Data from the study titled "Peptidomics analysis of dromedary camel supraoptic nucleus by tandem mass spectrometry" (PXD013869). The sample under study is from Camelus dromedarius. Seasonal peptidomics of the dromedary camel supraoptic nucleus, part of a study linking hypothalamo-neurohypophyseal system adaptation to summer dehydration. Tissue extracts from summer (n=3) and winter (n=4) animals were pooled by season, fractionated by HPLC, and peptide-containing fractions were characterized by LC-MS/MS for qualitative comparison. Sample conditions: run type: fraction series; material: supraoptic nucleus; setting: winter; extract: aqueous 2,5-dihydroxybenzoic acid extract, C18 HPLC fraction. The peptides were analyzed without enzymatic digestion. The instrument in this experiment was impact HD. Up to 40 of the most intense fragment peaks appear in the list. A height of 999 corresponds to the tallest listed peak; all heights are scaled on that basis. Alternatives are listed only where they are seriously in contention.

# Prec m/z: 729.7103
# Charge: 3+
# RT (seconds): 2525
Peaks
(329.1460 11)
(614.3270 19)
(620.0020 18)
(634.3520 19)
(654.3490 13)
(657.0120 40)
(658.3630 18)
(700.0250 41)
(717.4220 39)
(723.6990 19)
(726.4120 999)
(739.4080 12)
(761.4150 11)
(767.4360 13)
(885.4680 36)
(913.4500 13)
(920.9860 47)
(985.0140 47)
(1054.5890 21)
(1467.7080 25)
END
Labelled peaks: 329.15 = y_3-H2O | 658.36 = b_11(2+) | 723.70 = precursor-H2O(3+) | 761.42 = b_6 | 885.47 = b_15(2+) | 920.99 = b_16(2+) | 985.01 = b_17(2+)
Interpretation: VKKEEFPTDLKPEEVAQEA
ID confidence: probable, 90%
Elemental formula: C97H155N23O34 | Theoretical neutral mass: 2186.1107 Da | Mass error: -0.7 ppm | Matched intensity: 13% | Bonds covered: 5 of 18 | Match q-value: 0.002 | Source protein: Beta-synuclein (Cadr_000025806, A0A5N4CLT3) | Position in protein: 70-88 | Order not shown by the fragments: V1-F6, P7-K11, P12-V15, E18-A19